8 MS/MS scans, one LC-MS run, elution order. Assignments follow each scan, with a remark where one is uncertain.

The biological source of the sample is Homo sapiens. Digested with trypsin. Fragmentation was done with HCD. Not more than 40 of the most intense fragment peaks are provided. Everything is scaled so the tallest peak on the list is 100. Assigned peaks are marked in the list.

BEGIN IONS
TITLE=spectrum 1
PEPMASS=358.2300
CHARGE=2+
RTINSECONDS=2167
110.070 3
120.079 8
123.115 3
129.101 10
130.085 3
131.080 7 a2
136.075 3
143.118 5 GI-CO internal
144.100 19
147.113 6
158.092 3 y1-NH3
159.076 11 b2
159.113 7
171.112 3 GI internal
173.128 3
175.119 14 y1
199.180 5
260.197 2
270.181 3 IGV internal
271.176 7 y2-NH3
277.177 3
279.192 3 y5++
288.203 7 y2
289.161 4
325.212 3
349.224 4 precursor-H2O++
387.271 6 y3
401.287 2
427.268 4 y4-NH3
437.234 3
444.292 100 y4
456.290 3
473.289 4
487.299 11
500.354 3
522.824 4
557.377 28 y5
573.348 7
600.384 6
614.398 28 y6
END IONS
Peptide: TGIGVIR, probability 55%; or TGLGVIR, probability 30%
The sequence fits with Ile and with Leu.
Measured neutral mass: 714.445 Da

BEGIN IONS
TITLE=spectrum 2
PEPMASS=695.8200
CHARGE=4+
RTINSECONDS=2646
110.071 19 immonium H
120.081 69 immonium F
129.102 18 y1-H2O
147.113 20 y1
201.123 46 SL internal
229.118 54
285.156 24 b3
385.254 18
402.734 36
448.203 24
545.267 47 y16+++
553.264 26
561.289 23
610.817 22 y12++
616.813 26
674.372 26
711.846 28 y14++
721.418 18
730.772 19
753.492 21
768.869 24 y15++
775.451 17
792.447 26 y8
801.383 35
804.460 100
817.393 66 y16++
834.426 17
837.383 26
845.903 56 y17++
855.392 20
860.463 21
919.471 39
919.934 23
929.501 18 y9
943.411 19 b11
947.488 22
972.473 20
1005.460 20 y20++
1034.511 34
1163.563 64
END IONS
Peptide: NGLAAGTGQ[Deamidated]GDFGPNSDGSFHASSSLTVK, probability 65%; or N[Deamidated]GLAAGTGQGDFGPNSDGSFHASSSLTVK, probability 20%; or NGLAAGTGQGDFGPNSDGSFHASSSLTVK at M+1, probability 5%
Source protein: IgG receptor FcRn large subunit p51 (FCGRT, P55899); Protein's organism: Homo sapiens; Measured neutral mass: 2779.251 Da

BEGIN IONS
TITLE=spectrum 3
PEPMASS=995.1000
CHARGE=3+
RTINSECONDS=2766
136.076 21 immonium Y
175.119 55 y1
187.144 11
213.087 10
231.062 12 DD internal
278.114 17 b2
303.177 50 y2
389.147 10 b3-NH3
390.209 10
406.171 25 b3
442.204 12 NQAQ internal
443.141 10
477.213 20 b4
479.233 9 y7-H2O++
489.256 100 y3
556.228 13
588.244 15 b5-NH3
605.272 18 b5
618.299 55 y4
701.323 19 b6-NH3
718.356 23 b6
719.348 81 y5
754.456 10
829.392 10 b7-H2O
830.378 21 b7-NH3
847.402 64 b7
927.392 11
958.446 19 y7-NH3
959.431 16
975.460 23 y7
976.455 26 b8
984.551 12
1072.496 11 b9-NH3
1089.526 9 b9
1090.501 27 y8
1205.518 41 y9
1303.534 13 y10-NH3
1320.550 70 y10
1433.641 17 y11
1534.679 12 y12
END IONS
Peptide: YNQAQLEELDDETLDDDQQTEWQR at M+1, probability 90%
Theoretical neutral mass: 2981.2799 Da; Source protein: Exportin-6 (XPO6, Q96QU8); Protein's organism: Homo sapiens; Measured neutral mass: 2982.278 Da (M+1 peak); Order not fixed by the main ion series: Y1-N2, D10-E12

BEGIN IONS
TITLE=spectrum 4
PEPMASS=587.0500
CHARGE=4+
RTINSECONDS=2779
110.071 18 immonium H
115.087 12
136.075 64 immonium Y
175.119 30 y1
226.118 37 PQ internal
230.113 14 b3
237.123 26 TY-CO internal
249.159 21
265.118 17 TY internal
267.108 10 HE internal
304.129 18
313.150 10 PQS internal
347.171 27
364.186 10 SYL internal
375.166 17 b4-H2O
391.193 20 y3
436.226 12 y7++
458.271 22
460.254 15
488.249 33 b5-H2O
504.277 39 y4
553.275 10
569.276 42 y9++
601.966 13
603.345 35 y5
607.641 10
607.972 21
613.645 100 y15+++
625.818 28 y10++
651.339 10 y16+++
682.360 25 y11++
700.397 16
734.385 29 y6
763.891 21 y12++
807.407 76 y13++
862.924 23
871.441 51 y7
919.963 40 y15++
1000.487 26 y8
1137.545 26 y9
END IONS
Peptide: AGTYLPQSYLIHEHMVITDR at M+1, probability 90%
Theoretical neutral mass: 2343.1682 Da; Source protein: Integral membrane protein 2B (ITM2B, Q9Y287); Protein's organism: Homo sapiens; Measured neutral mass: 2344.171 Da (M+1 peak); Order not fixed by the main ion series: A1-T3, P6-Q7, T18-D19

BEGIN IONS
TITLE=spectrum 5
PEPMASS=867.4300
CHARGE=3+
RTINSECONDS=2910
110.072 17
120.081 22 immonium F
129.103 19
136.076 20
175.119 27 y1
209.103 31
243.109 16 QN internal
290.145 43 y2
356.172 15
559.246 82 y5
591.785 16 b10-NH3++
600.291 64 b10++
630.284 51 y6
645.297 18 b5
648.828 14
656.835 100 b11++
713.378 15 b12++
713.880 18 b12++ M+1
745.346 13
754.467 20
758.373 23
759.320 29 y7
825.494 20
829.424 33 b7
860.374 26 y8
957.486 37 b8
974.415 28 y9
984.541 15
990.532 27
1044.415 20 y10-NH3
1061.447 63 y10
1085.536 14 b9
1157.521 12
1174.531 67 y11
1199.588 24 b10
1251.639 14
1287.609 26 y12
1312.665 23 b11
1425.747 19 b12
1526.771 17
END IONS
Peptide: RFPEDLAQQNLIISNTEAPGDDR at M+1, probability 90%
Theoretical neutral mass: 2598.2674 Da; Source protein: Desmocollin-3 (DSC3, Q14574); Protein's organism: Homo sapiens; Measured neutral mass: 2599.268 Da (M+1 peak); Order not fixed by the main ion series: R1-D5, L6-A7, P19-D21

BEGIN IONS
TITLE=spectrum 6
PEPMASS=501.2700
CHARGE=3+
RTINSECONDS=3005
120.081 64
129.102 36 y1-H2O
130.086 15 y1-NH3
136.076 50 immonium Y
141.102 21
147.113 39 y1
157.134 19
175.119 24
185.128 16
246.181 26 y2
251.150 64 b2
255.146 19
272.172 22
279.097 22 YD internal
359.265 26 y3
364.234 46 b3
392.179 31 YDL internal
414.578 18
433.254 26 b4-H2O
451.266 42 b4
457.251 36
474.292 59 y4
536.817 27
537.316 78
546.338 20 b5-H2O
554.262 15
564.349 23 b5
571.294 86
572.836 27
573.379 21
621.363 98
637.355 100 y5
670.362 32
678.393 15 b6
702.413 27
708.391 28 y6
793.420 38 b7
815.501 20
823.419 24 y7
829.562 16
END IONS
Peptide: LHLSLNDAYDLVK at M+1, probability 90%
Theoretical neutral mass: 1499.7984 Da; Source protein: Dual specificity protein phosphatase 9 (DUSP9, Q99956); Protein's organism: Homo sapiens; Measured neutral mass: 1500.788 Da (M+1 peak); Order not fixed by the main ion series: L1-H2

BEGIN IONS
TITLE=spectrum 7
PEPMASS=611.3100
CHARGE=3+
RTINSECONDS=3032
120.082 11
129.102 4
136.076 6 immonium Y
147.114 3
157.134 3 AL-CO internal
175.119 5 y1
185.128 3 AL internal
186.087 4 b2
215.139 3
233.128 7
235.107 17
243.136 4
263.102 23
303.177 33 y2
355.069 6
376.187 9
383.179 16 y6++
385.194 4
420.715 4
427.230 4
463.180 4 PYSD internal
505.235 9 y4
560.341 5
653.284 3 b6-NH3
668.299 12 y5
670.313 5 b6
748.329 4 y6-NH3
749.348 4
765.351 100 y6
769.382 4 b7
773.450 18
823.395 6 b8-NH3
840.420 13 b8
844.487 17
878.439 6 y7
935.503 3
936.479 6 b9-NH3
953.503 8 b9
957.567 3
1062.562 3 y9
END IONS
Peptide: GQENQLVALIPYSDQR at M+1, probability 90%
Theoretical neutral mass: 1829.9272 Da; Source protein: Transmembrane protein 106B (TMEM106B, Q9NUM4); Protein's organism: Homo sapiens; Measured neutral mass: 1830.908 Da (M+1 peak); Order not fixed by the main ion series: G1-Q2, E3-L6, S13-D14

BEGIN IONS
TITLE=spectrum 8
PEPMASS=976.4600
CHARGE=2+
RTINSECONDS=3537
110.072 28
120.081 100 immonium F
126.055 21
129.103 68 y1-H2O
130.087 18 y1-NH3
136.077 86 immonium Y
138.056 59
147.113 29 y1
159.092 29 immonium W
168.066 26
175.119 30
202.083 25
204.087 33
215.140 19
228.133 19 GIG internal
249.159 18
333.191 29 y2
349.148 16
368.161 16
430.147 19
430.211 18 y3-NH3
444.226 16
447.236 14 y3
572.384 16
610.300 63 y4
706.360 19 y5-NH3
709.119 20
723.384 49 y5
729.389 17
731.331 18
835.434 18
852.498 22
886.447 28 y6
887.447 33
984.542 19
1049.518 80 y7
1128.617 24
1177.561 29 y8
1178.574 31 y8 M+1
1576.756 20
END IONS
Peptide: FGIGDGN[Deamidated]LQYYLYNWK, probability 80%; or FGIGDGNLQYYLYNWK at M+1, probability 15%
Either deamidation, or the instrument picked a heavier isotope.
Source protein: Glycylpeptide N-tetradecanoyltransferase 1 (NMT1, P30419); Protein's organism: Homo sapiens; Measured neutral mass: 1950.905 Da